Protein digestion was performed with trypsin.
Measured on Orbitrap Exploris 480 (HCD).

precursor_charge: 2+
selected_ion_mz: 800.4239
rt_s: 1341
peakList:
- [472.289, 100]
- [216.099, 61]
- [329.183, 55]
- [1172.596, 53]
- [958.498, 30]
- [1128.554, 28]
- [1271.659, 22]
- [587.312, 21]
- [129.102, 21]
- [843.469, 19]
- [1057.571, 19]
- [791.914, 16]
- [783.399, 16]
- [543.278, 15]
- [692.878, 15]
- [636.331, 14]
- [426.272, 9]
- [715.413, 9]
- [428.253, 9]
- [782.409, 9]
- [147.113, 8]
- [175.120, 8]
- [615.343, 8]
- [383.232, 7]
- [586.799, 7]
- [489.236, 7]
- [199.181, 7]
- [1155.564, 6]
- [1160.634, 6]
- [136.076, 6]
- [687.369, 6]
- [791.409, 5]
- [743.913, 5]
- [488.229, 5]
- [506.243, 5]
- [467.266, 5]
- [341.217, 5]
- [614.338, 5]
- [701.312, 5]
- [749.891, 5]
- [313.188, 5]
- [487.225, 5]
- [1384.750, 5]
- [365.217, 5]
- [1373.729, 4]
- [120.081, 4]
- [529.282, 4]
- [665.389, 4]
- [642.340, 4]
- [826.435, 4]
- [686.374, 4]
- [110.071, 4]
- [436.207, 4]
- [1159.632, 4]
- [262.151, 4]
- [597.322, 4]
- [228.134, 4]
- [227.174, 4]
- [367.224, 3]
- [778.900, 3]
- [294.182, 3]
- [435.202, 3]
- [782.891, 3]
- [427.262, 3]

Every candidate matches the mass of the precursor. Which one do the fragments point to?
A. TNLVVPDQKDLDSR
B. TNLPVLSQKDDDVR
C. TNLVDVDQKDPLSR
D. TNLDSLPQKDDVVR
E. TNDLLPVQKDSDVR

Option C.

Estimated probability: 99%
Assigned peaks: 175.120 y(1); 216.099 b(2); 228.134 int. NL; 262.151 y(2); 329.183 b(3); 428.253 b(4); 472.289 y(4); 529.282 y(9)++; 543.278 b(5); 586.799 y(10)++; 587.312 y(5); 636.331 y(11)++; 642.340 b(6); 692.878 y(12)++; 715.413 y(6); 749.891 y(13)++; 791.409 precursor-H2O++; 791.914 precursor-NH3++; 826.435 y(7)-NH3; 843.469 y(7); 958.498 y(8); 1057.571 y(9); 1128.554 b(10); 1155.564 y(10)-NH3; 1172.596 y(10); 1271.659 y(11); 1384.750 y(12)